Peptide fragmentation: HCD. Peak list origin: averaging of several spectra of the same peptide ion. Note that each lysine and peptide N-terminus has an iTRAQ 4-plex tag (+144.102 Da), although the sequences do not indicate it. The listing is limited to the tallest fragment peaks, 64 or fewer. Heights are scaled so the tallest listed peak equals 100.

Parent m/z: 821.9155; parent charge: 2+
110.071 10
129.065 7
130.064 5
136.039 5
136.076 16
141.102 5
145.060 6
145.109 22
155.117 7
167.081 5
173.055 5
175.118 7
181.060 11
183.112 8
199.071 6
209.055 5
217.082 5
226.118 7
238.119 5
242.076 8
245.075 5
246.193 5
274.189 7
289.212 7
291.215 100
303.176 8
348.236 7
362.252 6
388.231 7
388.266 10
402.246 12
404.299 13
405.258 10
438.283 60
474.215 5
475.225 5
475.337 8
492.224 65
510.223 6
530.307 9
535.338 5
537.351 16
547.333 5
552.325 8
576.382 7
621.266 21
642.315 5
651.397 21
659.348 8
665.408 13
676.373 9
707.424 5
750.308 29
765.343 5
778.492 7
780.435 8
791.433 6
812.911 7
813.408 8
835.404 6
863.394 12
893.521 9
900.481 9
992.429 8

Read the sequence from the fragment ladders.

The precursor has m/z 821.9155 and charge 2+, which gives a neutral mass of 1641.816 Da.

Reading from the C-terminal end, the y series starts at water plus a proton (19.018):
y1 291.215: +272.197 = K(+144.10)
y2 438.283: +147.068 = F
y3 537.351: +99.068 = V
y4 651.397: +114.046 = N
y5 780.435: +129.038 = E
y6 893.521: +113.086 = L/I
Spacing between the final y ion and MH+: 749.30 = an open gap

b fragments, read from the N-terminus, starting with one proton (1.007):
b 492.224: +491.217 = an open gap
b 621.266: +129.042 = E
b 750.308: +129.042 = E
b 863.394: +113.086 = L/I
b 992.429: +129.035 = E

These steps get as far as <gap 491.217>EELENVFK, leaving the gaps open. L stands for leucine or isoleucine, which have the same mass.

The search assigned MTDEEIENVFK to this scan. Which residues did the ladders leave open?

The gap of 491.217 is (+144.10)-MTD, calculated 491.217.
Total: 1641.816 Da calculated, 1641.816 Da from the precursor.

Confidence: 0.99
Peak labels: intact tag (145.109), internal TD-H2O (199.071), internal TD (217.082), internal DE (245.075), y1-NH3 (274.189), y1 (291.215), y2 (438.283), b3-H2O (474.215), b3 (492.224), y3 (537.351), b4 (621.266), y4 (651.397), b5 (750.308), y5 (780.435), precursor-H2O++ (812.911), precursor-NH3++ (813.408), a6 (835.404), b6 (863.394), y6 (893.521), b7 (992.429)